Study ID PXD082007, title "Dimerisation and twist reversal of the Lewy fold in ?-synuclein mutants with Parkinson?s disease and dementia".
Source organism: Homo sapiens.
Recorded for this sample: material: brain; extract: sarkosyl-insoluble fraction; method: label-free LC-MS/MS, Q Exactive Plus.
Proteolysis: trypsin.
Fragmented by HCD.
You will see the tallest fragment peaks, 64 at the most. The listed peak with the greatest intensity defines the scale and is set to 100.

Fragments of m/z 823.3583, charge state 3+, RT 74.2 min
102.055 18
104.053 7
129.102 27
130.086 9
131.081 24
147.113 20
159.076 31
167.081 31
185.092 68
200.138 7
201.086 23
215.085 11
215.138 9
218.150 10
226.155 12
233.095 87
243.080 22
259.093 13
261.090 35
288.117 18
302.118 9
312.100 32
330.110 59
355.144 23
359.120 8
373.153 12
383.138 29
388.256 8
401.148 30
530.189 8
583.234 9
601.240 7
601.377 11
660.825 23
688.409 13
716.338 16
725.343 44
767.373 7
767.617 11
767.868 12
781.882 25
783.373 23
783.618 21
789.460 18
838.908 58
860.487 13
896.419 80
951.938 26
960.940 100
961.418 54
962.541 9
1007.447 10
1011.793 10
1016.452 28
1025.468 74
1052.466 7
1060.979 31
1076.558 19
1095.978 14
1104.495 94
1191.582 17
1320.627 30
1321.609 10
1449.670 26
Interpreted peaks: [(147.113, "y1 +K"), (218.150, "y2 +A"), (388.256, "y4 +GL"), (601.377, "y6 +GR"), (688.409, "y7 +S"), (789.460, "y8 +T"), (860.487, "y9 +A"), (1076.558, "y11 +DT"), (1191.582, "y12 +D"), (1320.627, "y13 +E"), (660.825, "y13++"), (1449.670, "y14 +E"), (725.343, "y14++"), (781.882, "y15++ +L"), (838.908, "y16++ +N"), (896.419, "y17++ +D"), (960.940, "y18++ +E"), (1025.468, "y19++ +E"), (1060.979, "y20++ +A"), (1104.495, "y21++ +S"), (261.090, "b2 +EM"), (129.102, "y1-H2O"), (130.086, "y1-NH3"), (200.138, "y2-H2O"), (716.338, "y14-H2O++"), (951.938, "y18-H2O++"), (1016.452, "y19-H2O++"), (1052.466, "y20-NH3++"), (1095.978, "y21-NH3++"), (243.080, "b2-H2O"), (330.110, "b3-H2O"), (401.148, "b4-H2O"), (530.189, "b5-H2O"), (102.055, "a1"), (233.095, "a2"), (131.081, "int SA-CO"), (159.076, "int SA"), (201.086, "int AE"), (259.093, "int EE"), (288.117, "int SAE"), (359.120, "int EDN"), (104.053, "Imm-M")]
First choice: EMSAEEDNLEEDDTATSGRGLAK [confident, 99%]
Modified residues: none
Elemental formula: C97H158N28O45S
Precursor mass error: -5.1 ppm
Explained intensity: 75%
Source protein: Protein bassoon (BSN, Q9UPA5)
Position in protein: 849-871
Cleavage: one end was not made by the enzyme
Order not fixed by the main ion series: E1-M2, D13-T14, G18-R19, G20-L21